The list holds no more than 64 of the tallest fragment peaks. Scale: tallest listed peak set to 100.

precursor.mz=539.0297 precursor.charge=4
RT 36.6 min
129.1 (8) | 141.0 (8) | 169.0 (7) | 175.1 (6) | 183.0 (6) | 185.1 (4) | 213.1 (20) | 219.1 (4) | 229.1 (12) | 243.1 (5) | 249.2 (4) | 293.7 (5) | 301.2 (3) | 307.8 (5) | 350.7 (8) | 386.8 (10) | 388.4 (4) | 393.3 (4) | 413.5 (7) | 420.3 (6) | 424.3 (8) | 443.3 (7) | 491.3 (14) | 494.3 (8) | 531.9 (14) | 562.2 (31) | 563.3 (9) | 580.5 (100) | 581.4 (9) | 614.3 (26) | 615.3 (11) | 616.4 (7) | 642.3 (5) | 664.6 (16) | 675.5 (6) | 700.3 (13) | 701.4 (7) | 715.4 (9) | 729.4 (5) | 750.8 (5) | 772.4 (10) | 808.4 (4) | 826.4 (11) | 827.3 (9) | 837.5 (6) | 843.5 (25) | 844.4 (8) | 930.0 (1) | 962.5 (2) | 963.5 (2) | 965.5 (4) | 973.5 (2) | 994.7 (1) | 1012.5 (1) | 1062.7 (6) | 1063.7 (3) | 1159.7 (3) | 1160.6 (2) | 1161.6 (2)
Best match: SGRSPEPDPAPPKETLTFAR, 99%
Molecular formula: C94H149N27O31
Theoretical neutral mass: 2152.0913 Da
Mass error: -0.7 ppm
Intensity explained: 46%
Bond coverage: 12 of 19
Precursor neutral mass: 2152.090 Da
Stretches of unproven order: S1-R3, P7-D8, P9-A10, E14-L16, F18-A19
Ions assigned:
  175.1 y1
  229.1 y2-17
  243.1 b5(2+)
  301.2 b3
  307.8 b6(2+)
  388.4 b4
  393.3 y3
  494.3 y4
  531.9 y9(2+)
  580.5 y10(2+)
  614.3 b6
  615.3 b6 isotope
  664.6 y12(2+)
  808.4 b8-18
  826.4 b8
  837.5 y7
  965.5 y8
  994.7 b10
  1062.7 y9
  1063.7 y9 isotope
  1159.7 y10
  1160.6 y10 isotope

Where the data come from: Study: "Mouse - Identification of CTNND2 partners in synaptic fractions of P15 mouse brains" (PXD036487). Sample origin: Mus musculus. Sample details: strain: Swiss; material: brain synaptic membrane fraction; time: postnatal day 15. For digestion, trypsin was used. Peptides were fragmented with HCD and the spectra were recorded on Orbitrap Fusion. Fragments were measured at unit resolution, so match them within 0.5 m/z.